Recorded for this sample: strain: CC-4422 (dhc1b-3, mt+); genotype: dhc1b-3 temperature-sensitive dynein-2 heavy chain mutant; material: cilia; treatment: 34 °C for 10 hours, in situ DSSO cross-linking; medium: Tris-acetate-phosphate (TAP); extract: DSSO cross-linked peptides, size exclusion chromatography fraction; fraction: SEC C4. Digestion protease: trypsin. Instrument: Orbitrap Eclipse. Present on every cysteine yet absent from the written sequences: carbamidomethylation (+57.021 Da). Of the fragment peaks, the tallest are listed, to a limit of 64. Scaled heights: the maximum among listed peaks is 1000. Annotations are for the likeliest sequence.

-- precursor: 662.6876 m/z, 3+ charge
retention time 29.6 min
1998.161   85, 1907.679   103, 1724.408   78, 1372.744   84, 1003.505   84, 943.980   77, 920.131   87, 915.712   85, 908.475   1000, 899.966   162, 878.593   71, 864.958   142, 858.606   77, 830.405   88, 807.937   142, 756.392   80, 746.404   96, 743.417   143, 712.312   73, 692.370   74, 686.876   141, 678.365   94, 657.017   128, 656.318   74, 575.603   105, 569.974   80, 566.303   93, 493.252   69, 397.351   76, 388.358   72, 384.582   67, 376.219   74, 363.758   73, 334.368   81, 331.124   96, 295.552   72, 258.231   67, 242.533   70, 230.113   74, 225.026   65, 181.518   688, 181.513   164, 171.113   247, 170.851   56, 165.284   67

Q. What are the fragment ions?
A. 376.219 y3 | 746.404 y7 | 1003.505 y9 | 566.303 y10 2+ | 1372.744 y12 | 686.876 y12 2+ | 743.417 y13 2+ | 807.937 y14 2+ | 864.958 y15 2+ | 908.475 y16 2+ | 171.113 b2 | 756.392 b14 2+ | 493.252 y9-H2O 2+ | 678.365 y12-NH3 2+ | 899.966 y16-NH3 2+ | 657.017 parent-NH3 3+ | 230.113 internal TQ | 331.124 internal SNE

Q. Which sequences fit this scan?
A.
- AVSNEIQIKQEAAEVTQK 99%

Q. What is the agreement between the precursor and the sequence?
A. The calculated m/z is 662.6883, so the error is -1.0 ppm.